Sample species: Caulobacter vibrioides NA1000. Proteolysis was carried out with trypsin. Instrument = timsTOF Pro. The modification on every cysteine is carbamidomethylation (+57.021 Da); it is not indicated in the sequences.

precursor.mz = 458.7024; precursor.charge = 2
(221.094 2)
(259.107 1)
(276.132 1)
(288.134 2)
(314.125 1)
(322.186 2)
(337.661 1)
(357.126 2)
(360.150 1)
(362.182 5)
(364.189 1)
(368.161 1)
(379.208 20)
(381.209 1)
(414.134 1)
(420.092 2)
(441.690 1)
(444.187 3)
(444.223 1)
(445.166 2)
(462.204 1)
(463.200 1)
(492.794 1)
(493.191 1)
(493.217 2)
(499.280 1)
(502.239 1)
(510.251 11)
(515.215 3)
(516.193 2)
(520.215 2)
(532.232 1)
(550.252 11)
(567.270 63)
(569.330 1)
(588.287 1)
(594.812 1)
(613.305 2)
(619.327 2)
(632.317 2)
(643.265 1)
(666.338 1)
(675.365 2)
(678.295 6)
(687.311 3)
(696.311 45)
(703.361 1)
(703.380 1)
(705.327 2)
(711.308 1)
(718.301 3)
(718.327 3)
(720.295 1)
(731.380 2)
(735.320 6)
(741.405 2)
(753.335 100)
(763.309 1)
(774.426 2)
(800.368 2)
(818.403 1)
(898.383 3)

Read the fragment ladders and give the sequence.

Charge 2+ and m/z 458.7024 put the neutral mass of the precursor at 915.390 Da.

Series: y; read from: C-terminus; start: water plus a proton (19.018):
y2 322.186: +303.168 = maybe F + R; order not shown
y3 379.208: +57.022 = G
y4 510.251: +131.043 = M
y5 567.270: +57.019 = G
y6 696.311: +129.041 = E
y7 753.335: +57.024 = G
Between the last y ion and the whole peptide (MH+): 163.06 = Y

These steps get as far as YGEGMG[303.168], leaving the gaps open.

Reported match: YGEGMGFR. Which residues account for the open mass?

FR weighs 303.170, for the gap of 303.168.
The whole peptide comes to 915.391 Da, against 915.390 measured.

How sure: 0.99
What each peak is:
m/z 322.186: y2
m/z 379.208: y3
m/z 510.251: y4
m/z 567.270: y5
m/z 696.311: y6
m/z 753.335: y7
m/z 221.094: b2
m/z 362.182: y3-NH3
m/z 493.217: y4-NH3
m/z 550.252: y5-NH3
m/z 678.295: y6-H2O
m/z 735.320: y7-H2O
m/z 368.161: y7-H2O²⁺